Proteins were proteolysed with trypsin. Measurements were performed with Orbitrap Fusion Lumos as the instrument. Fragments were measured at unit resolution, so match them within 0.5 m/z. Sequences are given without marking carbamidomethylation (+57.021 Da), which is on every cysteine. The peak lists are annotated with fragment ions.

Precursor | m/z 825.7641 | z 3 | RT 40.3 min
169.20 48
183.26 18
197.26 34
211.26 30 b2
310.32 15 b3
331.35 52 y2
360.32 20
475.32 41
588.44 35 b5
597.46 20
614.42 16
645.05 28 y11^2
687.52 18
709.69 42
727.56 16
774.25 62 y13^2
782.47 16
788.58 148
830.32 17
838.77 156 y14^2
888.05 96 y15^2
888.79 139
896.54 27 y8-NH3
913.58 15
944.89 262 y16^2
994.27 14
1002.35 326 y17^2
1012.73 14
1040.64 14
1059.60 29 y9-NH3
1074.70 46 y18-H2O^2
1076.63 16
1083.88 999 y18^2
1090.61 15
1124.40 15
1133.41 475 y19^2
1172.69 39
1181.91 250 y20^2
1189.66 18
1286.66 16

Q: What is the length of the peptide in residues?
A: Its length is 21 residues.

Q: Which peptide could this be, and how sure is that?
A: IPVYDLVEEEVLYGELPADRR
Assignment confidence: secure